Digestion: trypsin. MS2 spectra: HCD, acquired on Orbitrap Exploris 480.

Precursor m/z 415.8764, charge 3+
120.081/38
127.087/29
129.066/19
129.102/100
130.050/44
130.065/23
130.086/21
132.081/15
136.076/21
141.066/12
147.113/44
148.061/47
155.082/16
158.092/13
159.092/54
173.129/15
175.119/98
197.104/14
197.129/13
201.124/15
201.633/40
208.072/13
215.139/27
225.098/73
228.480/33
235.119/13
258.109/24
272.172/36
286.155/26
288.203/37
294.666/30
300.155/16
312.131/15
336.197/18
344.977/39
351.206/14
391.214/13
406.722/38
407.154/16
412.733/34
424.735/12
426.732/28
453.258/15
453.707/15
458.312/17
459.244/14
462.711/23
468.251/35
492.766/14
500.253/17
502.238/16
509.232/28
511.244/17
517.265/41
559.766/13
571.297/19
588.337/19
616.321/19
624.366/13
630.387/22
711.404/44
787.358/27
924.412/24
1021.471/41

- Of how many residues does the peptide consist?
  11 residues long.

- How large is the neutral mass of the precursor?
  Neutral mass: 1244.607 Da; formula: (m/z − 1.00728) × 3.

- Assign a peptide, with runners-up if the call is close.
  SHSLKDLAM(ox)VE [very high]

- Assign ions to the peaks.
  148.06 y1+ | 225.10 b2+ | 312.13 b3+ | 391.21 b7++ | 426.73 b8++ | 500.25 b9++ | 130.05 y1-H2O+ | 197.10 a2+